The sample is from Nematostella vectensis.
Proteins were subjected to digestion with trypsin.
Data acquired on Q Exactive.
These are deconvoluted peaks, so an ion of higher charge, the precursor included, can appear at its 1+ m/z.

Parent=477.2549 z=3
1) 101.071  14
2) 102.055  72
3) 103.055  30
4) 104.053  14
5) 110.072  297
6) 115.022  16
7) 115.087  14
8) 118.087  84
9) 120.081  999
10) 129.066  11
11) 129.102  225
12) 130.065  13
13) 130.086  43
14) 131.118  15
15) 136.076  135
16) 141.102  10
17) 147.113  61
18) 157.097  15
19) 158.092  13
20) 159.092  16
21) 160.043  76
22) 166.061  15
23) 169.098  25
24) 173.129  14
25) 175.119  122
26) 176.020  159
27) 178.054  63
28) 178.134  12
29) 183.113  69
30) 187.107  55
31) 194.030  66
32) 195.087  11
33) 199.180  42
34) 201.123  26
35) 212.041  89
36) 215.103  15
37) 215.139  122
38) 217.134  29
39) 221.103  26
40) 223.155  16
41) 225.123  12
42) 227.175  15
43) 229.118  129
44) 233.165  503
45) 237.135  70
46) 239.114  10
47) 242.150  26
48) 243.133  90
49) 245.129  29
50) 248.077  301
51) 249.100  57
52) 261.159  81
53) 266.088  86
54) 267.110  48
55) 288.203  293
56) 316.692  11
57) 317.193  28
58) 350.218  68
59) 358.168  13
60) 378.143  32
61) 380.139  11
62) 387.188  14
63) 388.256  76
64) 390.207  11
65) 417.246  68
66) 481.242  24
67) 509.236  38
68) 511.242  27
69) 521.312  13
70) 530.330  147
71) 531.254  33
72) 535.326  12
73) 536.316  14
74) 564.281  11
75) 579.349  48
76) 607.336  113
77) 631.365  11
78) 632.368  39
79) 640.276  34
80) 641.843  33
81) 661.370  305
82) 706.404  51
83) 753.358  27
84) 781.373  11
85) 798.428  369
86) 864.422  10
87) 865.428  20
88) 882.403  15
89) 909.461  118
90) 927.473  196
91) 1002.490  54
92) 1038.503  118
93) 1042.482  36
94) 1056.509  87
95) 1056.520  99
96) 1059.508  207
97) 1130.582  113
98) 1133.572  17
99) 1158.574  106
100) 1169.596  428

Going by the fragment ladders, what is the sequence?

The precursor has m/z 477.2549 and charge 3+, which gives a neutral mass of 1428.743 Da.

Stepping through the y ions from the C-terminus, beginning from water plus a proton (19.018):
y1 175.119: +156.101 = R
y2 288.203: +113.084 = L/I
y3 417.246: +129.043 = E
y4 530.330: +113.084 = L/I
y5 661.370: +131.040 = M
y6 798.428: +137.058 = H
y7 927.473: +129.045 = E
y8 1056.509: +129.036 = E
y9 1169.596: +113.087 = L/I
Step from the final y ion to the whole peptide (MH+): 260.15 = a gap, perhaps F + L/I

Result: {260.15}LEEHMLELR, incomplete where a mass is shown. Read L as L or I.

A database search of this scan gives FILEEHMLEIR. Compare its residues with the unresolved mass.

The gap of 260.15 is FI, calculated 260.152.
Calculated mass 1428.744 Da; observed 1428.743 Da.

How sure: secure
Assigned peaks: 175.12 = y1, 288.20 = y2, 417.25 = y3, 530.33 = y4, 661.37 = y5, 798.43 = y6, 927.47 = y7, 1056.51 = y8, 1169.60 = y9, 641.84 = y10^2, 261.16 = b2, 158.09 = y1-17, 909.46 = y7-18, 1038.50 = y8-18, 233.17 = a2, 199.18 = int. IL-28, 215.14 = int. LE-28, 225.12 = int. LE-18, 227.18 = int. IL, 239.11 = int. EH-28, 243.13 = int. LE, 245.13 = int. ML, 249.10 = int. EH-18, 267.11 = int. EH, 509.24 = int. LEEH, 102.06 = immonium E, 104.05 = immonium M, 110.07 = immonium H, 120.08 = immonium F